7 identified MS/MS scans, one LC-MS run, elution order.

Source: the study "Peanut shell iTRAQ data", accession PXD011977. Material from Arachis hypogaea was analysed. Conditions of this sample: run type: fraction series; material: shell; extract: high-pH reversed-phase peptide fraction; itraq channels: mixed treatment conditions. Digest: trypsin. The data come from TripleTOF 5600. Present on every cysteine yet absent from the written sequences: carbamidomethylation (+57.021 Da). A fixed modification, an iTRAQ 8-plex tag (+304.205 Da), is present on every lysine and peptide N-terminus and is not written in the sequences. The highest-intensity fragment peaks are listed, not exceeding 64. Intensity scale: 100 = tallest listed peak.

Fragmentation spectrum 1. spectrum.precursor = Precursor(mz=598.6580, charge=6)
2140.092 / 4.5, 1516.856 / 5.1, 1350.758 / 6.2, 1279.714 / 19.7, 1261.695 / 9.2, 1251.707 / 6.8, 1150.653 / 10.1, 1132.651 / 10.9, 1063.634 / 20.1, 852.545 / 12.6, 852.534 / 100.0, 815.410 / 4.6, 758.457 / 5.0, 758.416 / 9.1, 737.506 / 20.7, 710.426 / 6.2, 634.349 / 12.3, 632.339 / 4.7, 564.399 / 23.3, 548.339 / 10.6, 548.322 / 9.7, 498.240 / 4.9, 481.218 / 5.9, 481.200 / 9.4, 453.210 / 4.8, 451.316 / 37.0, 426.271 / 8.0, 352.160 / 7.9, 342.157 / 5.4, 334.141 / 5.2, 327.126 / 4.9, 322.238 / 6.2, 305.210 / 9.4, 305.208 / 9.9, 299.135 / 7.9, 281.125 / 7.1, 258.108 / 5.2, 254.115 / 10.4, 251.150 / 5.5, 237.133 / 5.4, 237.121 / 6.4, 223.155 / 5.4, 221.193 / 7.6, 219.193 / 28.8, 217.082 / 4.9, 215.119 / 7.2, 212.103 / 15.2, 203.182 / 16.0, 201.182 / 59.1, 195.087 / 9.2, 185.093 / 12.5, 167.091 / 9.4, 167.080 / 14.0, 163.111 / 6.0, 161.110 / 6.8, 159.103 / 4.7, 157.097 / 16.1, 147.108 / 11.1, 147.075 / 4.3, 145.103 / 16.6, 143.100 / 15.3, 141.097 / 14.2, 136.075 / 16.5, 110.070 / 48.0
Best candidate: KDPNSEAPSSSTYVPRDEIFGHLK
Confidence in the match: fairly confident
Also possible: none close
Bonds covered: 10 of 23 | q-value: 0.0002
Explained peaks:
- 110.070: H immonium
- 136.075: Y immonium
- 281.125: internal PNS-H2O
- 299.135: internal PNS
- 305.210: cleaved tag
- 327.126: internal DPN
- 342.157: internal FGH
- 451.316: y1
- 564.399: y2
- 737.506: b1
- 758.416: y10++
- 852.545: b2
- 1063.634: b4
- 1132.651: b5-H2O
- 1150.653: b5
- 1251.707: a6
- 1261.695: b6-H2O
- 1279.714: b6
- 1350.758: b7
- 2140.092: y16

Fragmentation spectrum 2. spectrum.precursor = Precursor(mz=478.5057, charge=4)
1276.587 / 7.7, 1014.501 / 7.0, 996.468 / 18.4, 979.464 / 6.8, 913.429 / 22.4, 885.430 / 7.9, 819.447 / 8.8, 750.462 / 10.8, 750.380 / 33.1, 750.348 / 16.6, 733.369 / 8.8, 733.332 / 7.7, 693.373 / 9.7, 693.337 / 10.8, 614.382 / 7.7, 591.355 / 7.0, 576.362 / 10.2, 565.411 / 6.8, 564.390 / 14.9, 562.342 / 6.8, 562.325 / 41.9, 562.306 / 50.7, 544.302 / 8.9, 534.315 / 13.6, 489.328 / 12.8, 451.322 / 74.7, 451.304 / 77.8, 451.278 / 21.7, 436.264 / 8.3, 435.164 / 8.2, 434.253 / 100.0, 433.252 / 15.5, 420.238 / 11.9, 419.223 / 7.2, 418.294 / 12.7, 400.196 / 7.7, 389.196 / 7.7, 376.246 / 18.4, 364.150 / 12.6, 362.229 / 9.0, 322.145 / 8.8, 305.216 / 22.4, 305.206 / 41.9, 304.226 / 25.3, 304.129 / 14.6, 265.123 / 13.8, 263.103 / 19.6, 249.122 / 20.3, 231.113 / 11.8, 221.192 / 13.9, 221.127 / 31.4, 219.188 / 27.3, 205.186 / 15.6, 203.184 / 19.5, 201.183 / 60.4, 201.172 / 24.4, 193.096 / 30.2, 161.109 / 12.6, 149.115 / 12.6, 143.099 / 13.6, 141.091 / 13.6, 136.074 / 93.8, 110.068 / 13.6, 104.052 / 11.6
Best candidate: EQMGYTFDALK
Confidence in the match: confident
Also possible: none close
Bonds covered: 8 of 10 | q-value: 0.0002
Explained peaks:
- 104.052: M immonium
- 136.074: Y immonium
- 364.150: internal TFD
- 434.253: b1
- 451.322: y1
- 534.315: a2
- 544.302: b2-H2O
- 562.306: b2
- 750.380: b4
- 750.462: y4
- 913.429: b5
- 996.468: b6-H2O
- 1014.501: b6
- 1276.587: b8

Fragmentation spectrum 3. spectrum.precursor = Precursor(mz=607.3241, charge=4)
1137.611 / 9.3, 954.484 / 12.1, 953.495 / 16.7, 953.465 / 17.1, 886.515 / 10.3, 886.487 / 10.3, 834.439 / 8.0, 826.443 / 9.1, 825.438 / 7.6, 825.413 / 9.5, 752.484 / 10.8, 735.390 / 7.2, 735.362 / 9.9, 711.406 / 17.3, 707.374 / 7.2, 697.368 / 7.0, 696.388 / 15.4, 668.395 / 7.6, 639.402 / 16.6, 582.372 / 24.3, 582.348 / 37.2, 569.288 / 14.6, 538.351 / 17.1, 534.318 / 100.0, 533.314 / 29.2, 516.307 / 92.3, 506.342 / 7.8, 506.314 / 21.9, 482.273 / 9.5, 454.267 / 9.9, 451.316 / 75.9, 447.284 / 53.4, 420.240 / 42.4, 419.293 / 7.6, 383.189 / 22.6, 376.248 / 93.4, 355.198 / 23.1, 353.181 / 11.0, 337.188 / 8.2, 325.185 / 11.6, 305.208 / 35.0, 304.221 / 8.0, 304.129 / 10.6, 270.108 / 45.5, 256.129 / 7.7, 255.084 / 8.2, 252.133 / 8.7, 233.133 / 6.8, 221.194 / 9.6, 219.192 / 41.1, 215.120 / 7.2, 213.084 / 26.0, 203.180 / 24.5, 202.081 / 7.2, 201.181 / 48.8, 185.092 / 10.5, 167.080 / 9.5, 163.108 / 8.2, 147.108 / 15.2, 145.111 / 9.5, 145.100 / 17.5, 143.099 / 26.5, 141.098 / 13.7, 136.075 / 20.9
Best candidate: AASPPGTPDGLVSNFEMK
Confidence in the match: fairly confident
Also possible: none close
Bonds covered: 7 of 17 | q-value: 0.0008 | Species: Arachis hypogaea
Explained peaks:
- 252.133: internal PPG
- 256.129: internal ASP
- 270.108: internal PDG
- 353.181: internal ASPP
- 376.248: b1
- 383.189: internal PDGL
- 419.293: a2
- 447.284: b2
- 451.316: y1
- 506.314: a3
- 516.307: b3-H2O
- 534.318: b3
- 569.288: internal PDGLVS
- 582.348: y2
- 711.406: y3
- 886.487: b7
- 954.484: y5-H2O

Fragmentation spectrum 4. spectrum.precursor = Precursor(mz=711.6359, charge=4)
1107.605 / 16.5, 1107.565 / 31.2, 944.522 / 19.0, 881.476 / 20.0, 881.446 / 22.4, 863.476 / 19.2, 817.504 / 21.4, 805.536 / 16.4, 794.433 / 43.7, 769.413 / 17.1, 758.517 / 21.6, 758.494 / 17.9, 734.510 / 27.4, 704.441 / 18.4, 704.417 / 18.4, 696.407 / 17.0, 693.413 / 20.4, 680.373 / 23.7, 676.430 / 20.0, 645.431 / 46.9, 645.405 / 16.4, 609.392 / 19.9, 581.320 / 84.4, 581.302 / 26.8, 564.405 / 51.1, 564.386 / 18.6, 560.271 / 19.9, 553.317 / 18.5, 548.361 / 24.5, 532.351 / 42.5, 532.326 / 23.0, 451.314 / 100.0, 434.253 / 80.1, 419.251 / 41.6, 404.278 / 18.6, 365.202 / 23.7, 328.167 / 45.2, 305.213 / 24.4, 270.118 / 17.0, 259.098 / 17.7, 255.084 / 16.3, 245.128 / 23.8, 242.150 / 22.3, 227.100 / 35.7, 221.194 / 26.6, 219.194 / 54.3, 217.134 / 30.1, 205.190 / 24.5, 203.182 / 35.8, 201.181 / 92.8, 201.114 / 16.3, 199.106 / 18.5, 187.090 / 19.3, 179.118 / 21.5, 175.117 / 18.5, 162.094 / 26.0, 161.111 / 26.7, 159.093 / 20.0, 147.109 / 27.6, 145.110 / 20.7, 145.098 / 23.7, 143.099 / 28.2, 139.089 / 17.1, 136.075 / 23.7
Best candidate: EFVNSPEVPFTVDGSEAGILK
Confidence in the match: fairly confident
Also possible: none close
Bonds covered: 9 of 20 | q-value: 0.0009
Explained peaks:
- 242.150: internal AGI
- 305.213: cleaved tag
- 434.253: b1
- 451.314: y1
- 560.271: internal PFTVD
- 564.405: y2
- 581.320: b2
- 734.510: y4
- 794.433: b4
- 805.536: y5
- 881.476: b5
- 1107.565: b7

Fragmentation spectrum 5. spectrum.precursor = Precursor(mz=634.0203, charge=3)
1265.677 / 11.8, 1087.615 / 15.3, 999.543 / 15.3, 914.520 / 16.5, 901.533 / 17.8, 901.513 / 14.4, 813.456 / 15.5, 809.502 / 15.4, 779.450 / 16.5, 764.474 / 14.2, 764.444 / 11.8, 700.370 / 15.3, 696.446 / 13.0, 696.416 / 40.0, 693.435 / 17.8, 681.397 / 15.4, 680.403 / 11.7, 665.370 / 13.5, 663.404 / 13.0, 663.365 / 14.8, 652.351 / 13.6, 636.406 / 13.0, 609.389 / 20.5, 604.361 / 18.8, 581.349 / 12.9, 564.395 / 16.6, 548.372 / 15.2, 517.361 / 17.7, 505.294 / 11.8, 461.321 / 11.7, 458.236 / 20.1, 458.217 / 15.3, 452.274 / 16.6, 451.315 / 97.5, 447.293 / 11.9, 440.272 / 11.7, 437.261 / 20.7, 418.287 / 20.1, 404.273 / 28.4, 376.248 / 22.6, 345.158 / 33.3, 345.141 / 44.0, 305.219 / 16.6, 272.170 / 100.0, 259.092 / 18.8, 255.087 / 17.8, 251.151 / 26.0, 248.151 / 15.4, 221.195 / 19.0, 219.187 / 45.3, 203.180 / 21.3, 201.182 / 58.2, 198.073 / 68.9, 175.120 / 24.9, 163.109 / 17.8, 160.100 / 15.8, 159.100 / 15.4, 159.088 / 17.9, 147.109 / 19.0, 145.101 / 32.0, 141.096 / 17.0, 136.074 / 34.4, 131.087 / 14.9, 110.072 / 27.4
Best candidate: LAFQHWIEAIDPR
Confidence in the match: confident
Also possible: none close
Bonds covered: 8 of 12 | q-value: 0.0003 | Species: Arachis hypogaea
Explained peaks:
- 110.072: H immonium
- 175.120: y1
- 272.170: y2
- 636.406: b3
- 665.370: b8++
- 700.370: y6
- 764.474: b4
- 813.456: y7
- 901.513: b5
- 999.543: y8
- 1087.615: b6

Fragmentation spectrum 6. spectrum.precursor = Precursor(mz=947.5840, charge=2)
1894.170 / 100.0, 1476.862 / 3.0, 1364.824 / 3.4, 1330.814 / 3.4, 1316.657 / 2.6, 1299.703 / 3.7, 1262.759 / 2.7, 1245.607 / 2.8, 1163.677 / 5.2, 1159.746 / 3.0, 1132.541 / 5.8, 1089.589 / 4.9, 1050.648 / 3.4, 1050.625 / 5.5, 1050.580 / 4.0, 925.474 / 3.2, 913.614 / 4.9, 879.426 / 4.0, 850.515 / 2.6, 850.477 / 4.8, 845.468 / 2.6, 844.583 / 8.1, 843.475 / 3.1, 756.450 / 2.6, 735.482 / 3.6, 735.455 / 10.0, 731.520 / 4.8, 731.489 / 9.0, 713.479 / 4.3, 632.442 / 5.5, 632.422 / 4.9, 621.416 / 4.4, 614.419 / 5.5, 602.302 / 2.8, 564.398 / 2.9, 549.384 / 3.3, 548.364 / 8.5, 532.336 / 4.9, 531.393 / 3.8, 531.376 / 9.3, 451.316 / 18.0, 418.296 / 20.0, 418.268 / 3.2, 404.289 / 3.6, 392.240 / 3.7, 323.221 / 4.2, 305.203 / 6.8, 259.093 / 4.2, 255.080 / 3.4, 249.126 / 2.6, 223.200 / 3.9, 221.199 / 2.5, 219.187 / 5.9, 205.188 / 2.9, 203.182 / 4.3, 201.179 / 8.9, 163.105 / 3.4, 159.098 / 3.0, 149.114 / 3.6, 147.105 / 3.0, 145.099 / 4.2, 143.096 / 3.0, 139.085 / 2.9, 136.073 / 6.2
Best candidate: LLTVLSIDGGGIK
Confidence in the match: fairly confident
Also possible: none close
Bonds covered: 10 of 12 | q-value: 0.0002
Explained peaks:
- 418.296: b1
- 451.316: y1
- 531.376: b2
- 564.398: y2
- 614.419: b3-H2O
- 621.416: y3
- 632.422: b3
- 713.479: b4-H2O
- 731.489: b4
- 735.455: y5
- 844.583: b5
- 850.477: y6
- 913.614: b6-H2O
- 1050.625: y8
- 1159.746: b8
- 1163.677: y9
- 1262.759: y10
- 1330.814: b11
- 1476.862: y12
- 1894.170: p

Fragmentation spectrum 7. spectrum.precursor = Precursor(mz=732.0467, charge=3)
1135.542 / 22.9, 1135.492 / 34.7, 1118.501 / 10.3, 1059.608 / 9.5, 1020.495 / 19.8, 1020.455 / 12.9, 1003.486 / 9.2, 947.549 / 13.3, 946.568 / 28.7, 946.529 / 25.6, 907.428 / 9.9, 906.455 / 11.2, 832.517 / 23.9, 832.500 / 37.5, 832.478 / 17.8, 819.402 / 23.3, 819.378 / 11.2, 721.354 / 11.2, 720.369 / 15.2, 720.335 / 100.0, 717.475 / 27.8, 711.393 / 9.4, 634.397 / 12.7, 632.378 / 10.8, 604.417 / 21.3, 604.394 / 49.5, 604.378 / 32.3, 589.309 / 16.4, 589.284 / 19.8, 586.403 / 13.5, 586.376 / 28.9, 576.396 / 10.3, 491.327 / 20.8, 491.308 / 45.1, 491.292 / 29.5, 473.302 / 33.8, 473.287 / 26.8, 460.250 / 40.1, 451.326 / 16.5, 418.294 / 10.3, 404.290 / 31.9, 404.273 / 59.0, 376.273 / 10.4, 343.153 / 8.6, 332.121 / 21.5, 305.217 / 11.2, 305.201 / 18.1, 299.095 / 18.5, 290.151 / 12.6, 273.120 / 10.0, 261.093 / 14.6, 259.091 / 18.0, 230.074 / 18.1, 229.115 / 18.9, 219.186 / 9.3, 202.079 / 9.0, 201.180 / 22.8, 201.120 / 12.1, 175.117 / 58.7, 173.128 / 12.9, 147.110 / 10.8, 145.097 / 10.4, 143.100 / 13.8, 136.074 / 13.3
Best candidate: VSIIDNLDNSVMEAVDR
Confidence in the match: confident
Also possible: none close
Bonds covered: 14 of 16 | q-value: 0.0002
Explained peaks:
- 175.117: y1
- 202.079: internal NS
- 229.115: internal ID
- 230.074: internal DN
- 273.120: y2-NH3
- 290.151: y2
- 404.273: b1
- 460.250: y4
- 473.302: b2-H2O
- 491.308: b2
- 576.396: a3
- 586.376: b3-H2O
- 589.284: y5
- 604.394: b3
- 717.475: b4
- 720.335: y6
- 819.402: y7
- 832.500: b5
- 946.568: b6
- 1020.495: y9
- 1059.608: b7
- 1135.492: y10